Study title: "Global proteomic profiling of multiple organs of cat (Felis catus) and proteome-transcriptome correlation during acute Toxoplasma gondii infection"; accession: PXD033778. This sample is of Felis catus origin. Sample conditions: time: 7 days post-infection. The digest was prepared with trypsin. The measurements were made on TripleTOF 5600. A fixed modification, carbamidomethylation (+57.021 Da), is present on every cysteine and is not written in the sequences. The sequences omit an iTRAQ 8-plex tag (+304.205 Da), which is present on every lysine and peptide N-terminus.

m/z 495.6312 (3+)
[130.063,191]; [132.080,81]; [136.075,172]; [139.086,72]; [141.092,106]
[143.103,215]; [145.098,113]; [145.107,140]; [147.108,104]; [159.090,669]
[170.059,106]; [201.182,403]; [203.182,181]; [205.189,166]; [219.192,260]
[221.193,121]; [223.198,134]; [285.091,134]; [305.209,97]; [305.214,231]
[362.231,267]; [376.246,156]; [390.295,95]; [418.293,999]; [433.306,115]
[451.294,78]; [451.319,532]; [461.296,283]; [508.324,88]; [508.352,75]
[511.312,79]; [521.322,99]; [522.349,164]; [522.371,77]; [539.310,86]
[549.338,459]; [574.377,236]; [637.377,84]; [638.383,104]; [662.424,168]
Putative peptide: LMLWDAK
Chance of being right: 0.85
Alternatives: none
Modifications: only the fixed ones
Theoretical neutral mass: 1483.8682 Da
Error: +2.4 ppm
Intensity explained: 44%
Residues the ladder does not order: none
Assignments: 159.090 is imm W | 305.214 is intact tag | 390.295 is a1 | 418.293 is b1 | 433.306 is y1-H2O | 451.319 is y1 | 522.349 is y2 | 549.338 is b2 | 637.377 is y3 | 662.424 is b3